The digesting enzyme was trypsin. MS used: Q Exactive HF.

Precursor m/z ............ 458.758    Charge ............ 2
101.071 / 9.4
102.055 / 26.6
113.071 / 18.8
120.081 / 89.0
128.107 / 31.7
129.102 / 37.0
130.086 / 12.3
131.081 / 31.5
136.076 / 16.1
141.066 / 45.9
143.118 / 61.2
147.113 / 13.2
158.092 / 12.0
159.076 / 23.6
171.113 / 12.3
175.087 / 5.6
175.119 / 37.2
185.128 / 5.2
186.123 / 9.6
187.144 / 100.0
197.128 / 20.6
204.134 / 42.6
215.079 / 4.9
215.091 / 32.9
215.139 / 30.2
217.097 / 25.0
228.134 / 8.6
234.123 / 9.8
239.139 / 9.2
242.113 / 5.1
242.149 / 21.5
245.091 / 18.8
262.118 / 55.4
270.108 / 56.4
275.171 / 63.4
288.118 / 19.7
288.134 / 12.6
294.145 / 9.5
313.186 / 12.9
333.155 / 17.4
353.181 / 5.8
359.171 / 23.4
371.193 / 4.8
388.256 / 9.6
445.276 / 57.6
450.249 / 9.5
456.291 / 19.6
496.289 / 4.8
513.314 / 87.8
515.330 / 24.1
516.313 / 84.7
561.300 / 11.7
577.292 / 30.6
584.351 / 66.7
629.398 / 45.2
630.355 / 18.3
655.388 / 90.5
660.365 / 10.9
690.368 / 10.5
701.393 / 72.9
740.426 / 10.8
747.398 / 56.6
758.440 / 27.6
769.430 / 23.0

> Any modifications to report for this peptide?
No, there is none to report.

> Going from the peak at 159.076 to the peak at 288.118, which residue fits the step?
Gap 129.042: glutamate (E), residue mass 129.043.

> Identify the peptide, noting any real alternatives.
* GTELAGIAGK	confident

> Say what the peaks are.
| m/z | ion |
|---|---|
| 516.313 | y_6 |
| 275.171 | y_3 |
| 445.276 | y_5 |
| 270.108 | b_3-H2O |
| 141.066 | b_2-H2O |
| 629.398 | y_7 |
| 204.134 | y_2 |
| 129.102 | y_1-H2O |
| 131.081 | a_2 |
| 758.440 | y_8 |
| 102.055 | imm(E) |
| 159.076 | b_2 |
| 242.149 | int LAG |
| 288.118 | b_3 |
| 147.113 | y_1 |
| 313.186 | int AGIA |
| 130.086 | y_1-NH3 |
| 740.426 | y_8-H2O |
| 186.123 | y_2-H2O |
| 388.256 | y_4 |
| 450.249 | prec-NH3^2 |
| 371.193 | int ELAG |
Looks chimeric with: FNAAGPIAR, 2+, precursor 458.75. Ions: y_1 175.119, b_2 262.118, b_3 333.155, y_4 456.291, y_5 513.314, y_6 584.351, y_7 655.388, y_8 769.430